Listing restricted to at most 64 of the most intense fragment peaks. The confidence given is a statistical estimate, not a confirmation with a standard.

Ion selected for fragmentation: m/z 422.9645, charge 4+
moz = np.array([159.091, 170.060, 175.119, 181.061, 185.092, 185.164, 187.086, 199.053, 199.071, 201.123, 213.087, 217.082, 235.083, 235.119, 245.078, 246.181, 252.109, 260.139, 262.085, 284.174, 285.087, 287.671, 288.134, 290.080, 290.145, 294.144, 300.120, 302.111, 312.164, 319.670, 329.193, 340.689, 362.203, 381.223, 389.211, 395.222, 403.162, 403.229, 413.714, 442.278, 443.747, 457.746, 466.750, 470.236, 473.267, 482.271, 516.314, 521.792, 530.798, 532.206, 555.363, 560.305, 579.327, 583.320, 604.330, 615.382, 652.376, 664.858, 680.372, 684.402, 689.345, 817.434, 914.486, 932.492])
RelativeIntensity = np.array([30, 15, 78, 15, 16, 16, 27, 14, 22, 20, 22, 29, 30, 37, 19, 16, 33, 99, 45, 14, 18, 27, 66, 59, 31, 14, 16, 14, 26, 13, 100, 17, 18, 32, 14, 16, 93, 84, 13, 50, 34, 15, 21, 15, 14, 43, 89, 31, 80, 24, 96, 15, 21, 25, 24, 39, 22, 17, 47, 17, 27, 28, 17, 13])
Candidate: TWDEPPSERPLPHK
Estimated probability: 99%
Elemental formula: C76H113N21O23; Mass error: -1.7 ppm; Matched intensity: 30%; Bonds covered: 7 of 13; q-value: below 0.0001; Protein: NADH dehydrogenase subunit, putative (SPO1006, Q5LUP7); Taxon: Ruegeria pomeroyi; Observed mass: 1687.829 Da; Order not shown by the fragments: T1-W2, S7-L11, H13-K14
Matched peaks: 284.174 is y2 | 381.223 is y3 | 482.271 is y8²⁺ | 530.798 is y9²⁺ | 579.327 is y10²⁺ | 288.134 is b2 | 403.162 is b3 | 532.206 is b4 | 287.671 is y5-NH3²⁺ | 473.267 is y8-H2O²⁺ | 521.792 is y9-H2O²⁺ | 260.139 is a2 | 470.236 is internal PSER | 680.372 is internal PSERPL | 159.091 is imm(W)

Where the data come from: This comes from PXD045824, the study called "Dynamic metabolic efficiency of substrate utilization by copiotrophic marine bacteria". Species listed for the study: Alteromonas macleodii and Ruegeria pomeroyi DSS-3. The peptides come from proteins digested with trypsin. The measurements were made on Orbitrap Fusion.